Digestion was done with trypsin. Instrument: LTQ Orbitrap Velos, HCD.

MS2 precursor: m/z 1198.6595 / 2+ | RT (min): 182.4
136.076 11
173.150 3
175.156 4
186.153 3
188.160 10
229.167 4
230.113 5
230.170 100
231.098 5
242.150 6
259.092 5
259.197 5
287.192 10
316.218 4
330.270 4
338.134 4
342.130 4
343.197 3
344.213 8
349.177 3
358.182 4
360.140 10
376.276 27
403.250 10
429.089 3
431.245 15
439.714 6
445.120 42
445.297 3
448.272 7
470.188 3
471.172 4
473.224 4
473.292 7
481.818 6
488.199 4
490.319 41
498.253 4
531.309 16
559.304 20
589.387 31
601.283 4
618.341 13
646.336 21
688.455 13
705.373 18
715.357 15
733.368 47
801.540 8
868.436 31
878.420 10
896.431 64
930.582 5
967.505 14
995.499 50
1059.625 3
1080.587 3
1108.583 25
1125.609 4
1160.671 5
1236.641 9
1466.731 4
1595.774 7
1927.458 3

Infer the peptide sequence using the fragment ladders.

The neutral mass of the precursor (m/z 1198.6595, 2+) is 2395.304 Da.

y series read C-terminus first; origin at water plus a proton (19.018):
y1 376.276: +357.258 = K(+229.16)
y2 490.319: +114.043 = N
y3 589.387: +99.068 = V
y4 688.455: +99.068 = V
y5 801.540: +113.085 = L/I
y6 930.582: +129.042 = E
y7 1059.625: +129.043 = E
y8 1160.671: +101.046 = T
Whole peptide (MH+) minus the last y ion: 1235.64 = residues not identified by this step

Reading from the N-terminal end, the b series starts at a proton (1.007):
b1 287.192: +286.185 = G with the terminal +229.16
b2 344.213: +57.021 = G
b3 431.245: +87.032 = S
b4 559.304: +128.059 = Q
b5 646.336: +87.032 = S
b6 733.368: +87.032 = S
b7 896.431: +163.063 = Y
b8 995.499: +99.068 = V
b9 1108.583: +113.084 = L/I
b10 1236.641: +128.058 = Q
b12 1466.731: +230.090 = a gap, perhaps E + T, or M + V
b13 1595.774: +129.043 = E

So the match is (+229.16)-GGSQSSYVLQTEELVVNK(+229.16), and its mass works out to 2395.300 Da. The ladders do not distinguish L from I.

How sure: near certain
Identified fragments: 136.076 = Y immonium; 230.113 = int QT; 230.170 = whole tag; 231.098 = int TE; 242.150 = int LQ; 259.092 = int EE; 259.197 = a1; 287.192 = b1; 316.218 = a2; 338.134 = int SSY; 342.130 = int TEE-18; 343.197 = int LQT; 344.213 = b2; 360.140 = int TEE; 376.276 = y1; 403.250 = a3; 431.245 = b3; 473.224 = int TEEL; 473.292 = y2-17; 488.199 = int QTEE; 490.319 = y2; 531.309 = a4; 559.304 = b4; 589.387 = y3; 618.341 = a5; 646.336 = b5; 688.455 = y4; 705.373 = a6; 715.357 = b6-18; 733.368 = b6; 801.540 = y5; 868.436 = a7; 878.420 = b7-18; 896.431 = b7; 930.582 = y6; 967.505 = a8; 995.499 = b8; 1059.625 = y7; 1080.587 = a9; 1108.583 = b9; 1160.671 = y8; 1236.641 = b10; 1466.731 = b12; 1595.774 = b13